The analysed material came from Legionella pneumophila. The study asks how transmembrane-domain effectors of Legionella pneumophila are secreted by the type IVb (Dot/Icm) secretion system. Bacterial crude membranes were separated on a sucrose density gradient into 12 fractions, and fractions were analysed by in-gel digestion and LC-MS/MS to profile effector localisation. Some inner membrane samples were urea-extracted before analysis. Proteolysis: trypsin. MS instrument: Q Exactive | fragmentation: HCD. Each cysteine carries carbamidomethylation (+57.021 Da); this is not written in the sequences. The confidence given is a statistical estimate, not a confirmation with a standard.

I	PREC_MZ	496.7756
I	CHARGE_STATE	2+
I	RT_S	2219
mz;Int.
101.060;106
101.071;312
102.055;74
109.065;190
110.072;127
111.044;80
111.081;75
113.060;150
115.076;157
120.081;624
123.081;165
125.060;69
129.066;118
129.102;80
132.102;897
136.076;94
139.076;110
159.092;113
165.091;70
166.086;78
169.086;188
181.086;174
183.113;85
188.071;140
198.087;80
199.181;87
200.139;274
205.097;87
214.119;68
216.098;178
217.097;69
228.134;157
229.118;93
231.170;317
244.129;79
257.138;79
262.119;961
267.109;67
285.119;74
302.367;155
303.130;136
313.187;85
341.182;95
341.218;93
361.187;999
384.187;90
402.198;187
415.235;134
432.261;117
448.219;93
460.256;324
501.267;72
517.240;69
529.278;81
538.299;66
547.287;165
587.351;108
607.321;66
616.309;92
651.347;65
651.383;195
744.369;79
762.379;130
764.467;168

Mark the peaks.
y(1) 132.102, y(2) 231.170, b(2) 262.119, b(3) 361.187, b(4) 460.256, b(5) 547.287, b(7) 762.379, y(3)-H2O 341.218, b(5)-H2O 529.278, b(6)-H2O 616.309, b(7)-H2O 744.369, a(4) 432.261, internal SQ-H2O 198.087, internal QV-CO 200.139, internal NV 214.119, internal SQ 216.098, internal QV 228.134, internal SSQ-H2O 285.119, internal SSQ 303.130, internal NVV 313.187, internal VSSQ 402.198, imm. Q 101.071, imm. F 120.081

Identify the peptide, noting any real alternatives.
#1 FNVVSSQVL 0.99

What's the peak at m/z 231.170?
mz=231.170; ion=y(2); description=the last 2 residues (VL), charge 1+

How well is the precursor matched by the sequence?
m/z calculated: 496.7742. Resulting error: +2.8 ppm.

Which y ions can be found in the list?
y1 and y2.